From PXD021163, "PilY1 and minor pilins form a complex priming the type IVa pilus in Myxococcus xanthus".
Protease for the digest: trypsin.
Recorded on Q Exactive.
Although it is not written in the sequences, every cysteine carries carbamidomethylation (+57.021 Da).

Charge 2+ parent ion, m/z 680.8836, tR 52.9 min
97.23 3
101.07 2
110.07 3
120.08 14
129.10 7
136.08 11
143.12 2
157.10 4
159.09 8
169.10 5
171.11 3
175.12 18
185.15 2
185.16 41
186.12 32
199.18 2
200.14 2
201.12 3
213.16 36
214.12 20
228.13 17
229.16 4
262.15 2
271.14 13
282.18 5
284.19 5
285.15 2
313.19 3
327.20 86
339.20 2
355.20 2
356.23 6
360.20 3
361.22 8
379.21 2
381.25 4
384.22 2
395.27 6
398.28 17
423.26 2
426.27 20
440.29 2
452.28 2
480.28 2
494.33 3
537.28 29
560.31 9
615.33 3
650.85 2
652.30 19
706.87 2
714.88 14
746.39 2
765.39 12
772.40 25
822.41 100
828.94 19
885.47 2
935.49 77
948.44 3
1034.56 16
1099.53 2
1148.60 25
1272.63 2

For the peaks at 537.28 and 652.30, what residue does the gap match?
The gap comes to 115.02. The residue that fits is aspartate (D), residue mass 115.03.

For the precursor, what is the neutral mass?
M = (m/z − 1.00728) × 2 = 1359.753 Da.

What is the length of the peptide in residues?
Residue count: 13.

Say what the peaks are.
175.12 = y1+ +R, 379.21 = y3+ +GF, 537.28 = y5+ +SA, 652.30 = y6+ +D, 765.39 = y7+ +I, 822.41 = y8+ +G, 935.49 = y9+ +L, 1034.56 = y10+ +V, 1148.60 = y11+ +N, 213.16 = b2+ +VL, 327.20 = b3+ +N, 426.27 = b4+ +V, 185.16 = a2+, 398.28 = a4+, 143.12 = internal LG-CO, 171.11 = internal LG, 186.12 = internal NV-CO, 200.14 = internal LN-CO, 214.12 = internal NV, 228.13 = internal LN, 384.22 = internal NVLG, 440.29 = internal LNVL, 120.08 = imm. F

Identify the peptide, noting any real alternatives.
VLNVLGIDSAGFR
Certainty: 99%

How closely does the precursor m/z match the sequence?
The theoretical m/z is 680.8828, which gives an error of +1.2 ppm.

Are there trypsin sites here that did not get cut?
None present.